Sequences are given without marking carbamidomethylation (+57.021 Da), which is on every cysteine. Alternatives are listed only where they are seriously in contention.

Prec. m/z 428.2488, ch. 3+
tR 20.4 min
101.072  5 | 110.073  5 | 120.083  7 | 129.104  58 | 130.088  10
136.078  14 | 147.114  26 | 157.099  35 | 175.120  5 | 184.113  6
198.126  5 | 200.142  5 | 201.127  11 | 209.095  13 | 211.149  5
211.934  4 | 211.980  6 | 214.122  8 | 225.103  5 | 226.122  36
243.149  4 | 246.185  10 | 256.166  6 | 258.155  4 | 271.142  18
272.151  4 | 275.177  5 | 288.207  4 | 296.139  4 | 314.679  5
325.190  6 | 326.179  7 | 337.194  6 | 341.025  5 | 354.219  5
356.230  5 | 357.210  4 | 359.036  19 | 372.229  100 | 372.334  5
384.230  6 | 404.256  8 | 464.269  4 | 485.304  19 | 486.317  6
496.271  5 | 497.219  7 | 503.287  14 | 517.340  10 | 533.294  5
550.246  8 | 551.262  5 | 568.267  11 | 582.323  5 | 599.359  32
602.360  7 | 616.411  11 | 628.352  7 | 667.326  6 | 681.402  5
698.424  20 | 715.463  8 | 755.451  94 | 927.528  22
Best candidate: SHANSAVVLSAVK
Probability correct: 0.90
Modifications: none
Elemental formula: C55H95N17O18
Calculated monoisotopic mass: 1281.7041 Da
Precursor mass error: +15.9 ppm
Explained intensity: 21%
Cleavages seen: 8 of 12
Peptide ends: one end was not made by the enzyme
Order not shown by the fragments: S1-H2, N4-S5, A6-V7, S10-A11
Annotation: [(147.114, "y1"), (246.185, "y2"), (404.256, "y4"), (517.340, "y5"), (616.411, "y6"), (225.103, "b2"), (296.139, "b3"), (497.219, "b5"), (667.326, "b7"), (129.104, "y1-H2O"), (130.088, "y1-NH3"), (550.246, "b6-H2O"), (110.073, "imm(H)")]

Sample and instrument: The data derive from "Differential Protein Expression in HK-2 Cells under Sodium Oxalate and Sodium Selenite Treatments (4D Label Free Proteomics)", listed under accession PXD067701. The origin of the sample is Homo sapiens. Experimental condition: strain: HK-2; material: cells; treatment: sodium oxalate. Enzyme: trypsin. Setup: Q Exactive, HCD.